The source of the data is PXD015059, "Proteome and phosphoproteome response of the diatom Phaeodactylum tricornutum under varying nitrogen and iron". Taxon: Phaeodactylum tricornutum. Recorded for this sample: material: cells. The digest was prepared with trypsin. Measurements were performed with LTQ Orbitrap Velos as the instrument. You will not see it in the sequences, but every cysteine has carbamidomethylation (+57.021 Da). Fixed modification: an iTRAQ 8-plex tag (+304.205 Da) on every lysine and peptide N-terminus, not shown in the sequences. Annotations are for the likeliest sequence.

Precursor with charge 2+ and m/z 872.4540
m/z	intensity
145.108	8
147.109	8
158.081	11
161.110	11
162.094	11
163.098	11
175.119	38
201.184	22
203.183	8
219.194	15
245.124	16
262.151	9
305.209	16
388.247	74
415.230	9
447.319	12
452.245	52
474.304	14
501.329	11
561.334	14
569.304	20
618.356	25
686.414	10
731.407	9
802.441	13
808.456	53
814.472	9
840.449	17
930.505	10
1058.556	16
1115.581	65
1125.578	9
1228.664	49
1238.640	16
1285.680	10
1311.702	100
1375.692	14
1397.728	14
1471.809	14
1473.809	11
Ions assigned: 175.119 [y1 +R], 262.151 [y2 +S], 474.304 [y4 +LV], 561.334 [y5 +S], 452.245 [b1 +M[Oxidation]], 245.124 [y2-NH3], 731.407 [y7-CH4SO], 802.441 [y8-CH4SO], 930.505 [y9-CH4SO], 1058.556 [y11-CH4SO], 1115.581 [y12-CH4SO], 1228.664 [y13-CH4SO], 686.414 [b5-CH4SO], 814.472 [b6-CH4SO]
Candidate: M[Oxidation]IGGAQASM[Oxidation]SLVSR - strong
Calculated mass: 1742.8962 Da
Precursor error: -1.6 ppm
Matched intensity: 38%
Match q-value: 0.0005
Source protein: Molybdate-anion transporter (PTTT1_LOCUS47994, A0A8J9T5L7)
Location: 187-200